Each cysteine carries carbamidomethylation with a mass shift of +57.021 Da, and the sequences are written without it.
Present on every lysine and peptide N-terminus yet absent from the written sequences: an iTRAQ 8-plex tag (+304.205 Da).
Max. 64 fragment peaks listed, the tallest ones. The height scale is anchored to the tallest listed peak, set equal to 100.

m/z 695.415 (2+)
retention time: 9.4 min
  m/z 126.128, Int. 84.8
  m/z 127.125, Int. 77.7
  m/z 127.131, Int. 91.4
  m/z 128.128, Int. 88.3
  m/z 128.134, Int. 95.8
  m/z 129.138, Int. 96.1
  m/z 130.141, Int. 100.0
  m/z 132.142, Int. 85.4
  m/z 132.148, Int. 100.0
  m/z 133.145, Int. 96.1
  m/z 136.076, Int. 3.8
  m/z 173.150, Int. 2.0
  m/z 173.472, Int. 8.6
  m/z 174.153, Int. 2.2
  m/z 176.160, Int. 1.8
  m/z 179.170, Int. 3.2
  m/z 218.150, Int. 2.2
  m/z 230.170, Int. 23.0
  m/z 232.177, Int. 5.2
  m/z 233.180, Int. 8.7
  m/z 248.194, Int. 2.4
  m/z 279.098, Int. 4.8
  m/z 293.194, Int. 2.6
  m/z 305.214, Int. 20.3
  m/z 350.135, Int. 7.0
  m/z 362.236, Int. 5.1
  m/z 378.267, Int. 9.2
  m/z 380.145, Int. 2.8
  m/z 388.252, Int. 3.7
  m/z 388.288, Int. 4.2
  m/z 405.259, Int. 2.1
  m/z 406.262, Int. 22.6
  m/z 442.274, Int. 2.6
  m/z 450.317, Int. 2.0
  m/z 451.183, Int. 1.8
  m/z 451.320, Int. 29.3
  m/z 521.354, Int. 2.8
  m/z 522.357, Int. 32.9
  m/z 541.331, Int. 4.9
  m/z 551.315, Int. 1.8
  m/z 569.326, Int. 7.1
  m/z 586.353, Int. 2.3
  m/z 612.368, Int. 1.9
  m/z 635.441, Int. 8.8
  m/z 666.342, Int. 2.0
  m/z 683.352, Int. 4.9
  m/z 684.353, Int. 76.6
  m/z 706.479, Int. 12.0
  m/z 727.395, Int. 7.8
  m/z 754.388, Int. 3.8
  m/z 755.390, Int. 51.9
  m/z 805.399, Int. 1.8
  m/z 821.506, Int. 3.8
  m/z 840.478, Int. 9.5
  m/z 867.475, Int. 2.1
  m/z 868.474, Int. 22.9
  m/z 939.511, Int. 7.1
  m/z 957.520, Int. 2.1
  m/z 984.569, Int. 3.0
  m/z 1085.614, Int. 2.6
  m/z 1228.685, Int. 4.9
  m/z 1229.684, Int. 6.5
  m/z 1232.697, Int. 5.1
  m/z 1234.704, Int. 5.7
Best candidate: TYDAIAK
Estimated confidence: 0.99
Modifications: only the fixed ones | Formula: C49[13C]14H104N14[15N]2O18 | Share of listed intensity explained: 25% | Cleavages seen: 6 of 6 | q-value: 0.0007 | Species: Saccharomyces cerevisiae | Measured neutral mass: 1388.815 Da | Residues whose order the peaks leave open: none
Assignments:
y1 451.32
y2 522.36
y3 635.44
y4 706.48
y5 821.51
y6 984.57
b1 406.26
b2 569.33
b3 684.35
b4 755.39
b5 868.47
b6 939.51
b2-H2O 551.32
b3-H2O 666.34
a1 378.27
a2 541.33
a4 727.40
a5 840.48
int YDA 350.14
imm. Y 136.08
cleaved tag 305.21

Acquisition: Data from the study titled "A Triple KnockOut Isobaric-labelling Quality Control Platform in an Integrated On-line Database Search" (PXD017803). The biological source of the sample is Saccharomyces cerevisiae. For digestion, trypsin was used. Fragmentation = HCD.